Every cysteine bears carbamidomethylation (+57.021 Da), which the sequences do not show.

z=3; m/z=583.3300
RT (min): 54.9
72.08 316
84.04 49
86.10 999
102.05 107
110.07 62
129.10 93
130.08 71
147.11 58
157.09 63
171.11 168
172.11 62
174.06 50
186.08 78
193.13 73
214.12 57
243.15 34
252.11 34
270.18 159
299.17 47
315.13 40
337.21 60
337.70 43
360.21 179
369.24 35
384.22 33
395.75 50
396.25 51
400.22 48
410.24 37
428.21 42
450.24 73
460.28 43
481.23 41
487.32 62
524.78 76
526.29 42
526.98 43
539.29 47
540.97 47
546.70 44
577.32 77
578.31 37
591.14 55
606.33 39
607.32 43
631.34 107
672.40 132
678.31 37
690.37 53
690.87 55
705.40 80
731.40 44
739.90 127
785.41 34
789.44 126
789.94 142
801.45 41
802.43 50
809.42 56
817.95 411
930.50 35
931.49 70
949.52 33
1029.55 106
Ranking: {"LGVVNHVVEEGQLLNK": "secure, 99%"}
Modifications: none; Chemical formula: C77H130N22O24; Theoretical neutral mass: 1746.9628 Da; Explained intensity: 70%; Neutral mass: 1746.968 Da; Stretches of unproven order: N5-V7, G11-Q12, L13-N15
Fragment matches: 72.08: imm(V), 84.04: imm(E-H2O), 86.10: imm(L/I), 102.05: imm(E), 110.07: imm(H), 129.10: y1-H2O, 147.11: y1, 171.11: b2, 214.12: VN internal, 252.11: NH internal, 270.18: b3, 299.17: GQL internal, 315.13: EGQ internal, 360.21: b7 2+, 450.24: VVNH internal, 487.32: y4, 577.32: parent-H2O 3+, 631.34: b12 2+, 672.40: y6, 690.37: y12 2+, 690.87: y12 2+ iso1, 731.40: y13-NH3 2+, 739.90: y13 2+, 789.44: y14 2+, 789.94: y14 2+ iso1, 801.45: y7, 809.42: y15-NH3 2+, 817.95: y15 2+, 930.50: y8, 1029.55: y9

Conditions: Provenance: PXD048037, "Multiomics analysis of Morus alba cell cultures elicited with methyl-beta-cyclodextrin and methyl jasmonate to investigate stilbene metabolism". Species: Morus alba. The sample: material: suspension culture cells; extract: total protein, phenol extraction, tryptic digest; time: 24 h. enzyme=trypsin. Instrument: 6550 iFunnel Q-TOF LC/MS, CID.